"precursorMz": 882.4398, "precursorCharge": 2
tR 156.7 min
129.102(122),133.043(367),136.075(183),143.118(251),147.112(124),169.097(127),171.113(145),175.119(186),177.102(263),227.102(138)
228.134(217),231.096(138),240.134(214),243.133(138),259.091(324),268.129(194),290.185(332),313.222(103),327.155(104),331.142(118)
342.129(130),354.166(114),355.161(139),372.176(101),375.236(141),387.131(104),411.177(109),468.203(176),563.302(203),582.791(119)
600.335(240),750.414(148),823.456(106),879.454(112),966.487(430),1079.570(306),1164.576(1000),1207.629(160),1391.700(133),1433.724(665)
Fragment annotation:
y(1): 175.119
y(3): 375.236
y(6): 750.414
y(7): 879.454
y(8): 966.487
y(9): 1079.570
y(10): 1207.629
y(12): 1433.724
b(2): 171.113
b(3): 331.142
a(2): 143.118
int PEQ: 355.161
int C[Carbamidomethyl]PE: 387.131
immonium C(cam): 133.043
Proposed sequence: AVC[Carbamidomethyl]PEQLSEFLDSLR [0.99]
Modified residues: carbamidomethylation on C3
Theoretical neutral mass: 1762.8560 Da
Precursor error: +5.1 ppm
Bonds covered: 9 of 14
Protein: N-terminal EF-hand calcium-binding protein 2 (Necab2, Q91ZP9)
Measured neutral mass: 1762.865 Da
Stretches of unproven order: A1-V2, P4-E5, F10-D12, S13-L14

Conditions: The sample comes from Mus musculus. Experimental condition: genotype: wild type. Protease: trypsin. Instrument: Q Exactive Plus (fragmentation by HCD).